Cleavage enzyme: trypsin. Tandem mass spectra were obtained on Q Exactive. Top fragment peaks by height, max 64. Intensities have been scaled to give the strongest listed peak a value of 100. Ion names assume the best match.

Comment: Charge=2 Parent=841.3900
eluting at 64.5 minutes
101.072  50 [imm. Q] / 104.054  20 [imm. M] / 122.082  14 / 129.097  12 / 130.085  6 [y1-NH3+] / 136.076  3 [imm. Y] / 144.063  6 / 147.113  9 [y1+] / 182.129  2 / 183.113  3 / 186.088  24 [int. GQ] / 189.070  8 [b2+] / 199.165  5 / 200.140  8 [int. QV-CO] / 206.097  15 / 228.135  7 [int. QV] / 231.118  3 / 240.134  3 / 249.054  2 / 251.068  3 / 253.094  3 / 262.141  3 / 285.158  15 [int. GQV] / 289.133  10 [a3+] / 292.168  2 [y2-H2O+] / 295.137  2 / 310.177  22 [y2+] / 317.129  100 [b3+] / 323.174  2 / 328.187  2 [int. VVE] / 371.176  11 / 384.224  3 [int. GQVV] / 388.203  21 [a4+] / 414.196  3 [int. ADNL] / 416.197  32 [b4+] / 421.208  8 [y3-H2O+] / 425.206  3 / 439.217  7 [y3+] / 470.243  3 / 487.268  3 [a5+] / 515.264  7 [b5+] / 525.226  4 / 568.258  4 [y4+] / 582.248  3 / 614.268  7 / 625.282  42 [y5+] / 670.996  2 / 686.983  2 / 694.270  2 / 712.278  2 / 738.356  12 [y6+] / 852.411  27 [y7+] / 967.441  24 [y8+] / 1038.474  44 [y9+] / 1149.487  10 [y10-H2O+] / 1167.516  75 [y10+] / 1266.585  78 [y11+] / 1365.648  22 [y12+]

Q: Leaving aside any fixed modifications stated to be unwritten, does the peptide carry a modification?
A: None.

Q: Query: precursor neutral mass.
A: 1680.765 Da, i.e. (m/z − 1.00728) × 2.

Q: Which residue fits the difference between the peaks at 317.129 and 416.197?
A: The step is 99.068; valine (V) has residue mass 99.068 and matches it.

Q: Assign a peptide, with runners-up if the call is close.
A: MGQVVEADNLGEEYK
Posterior probability: 99%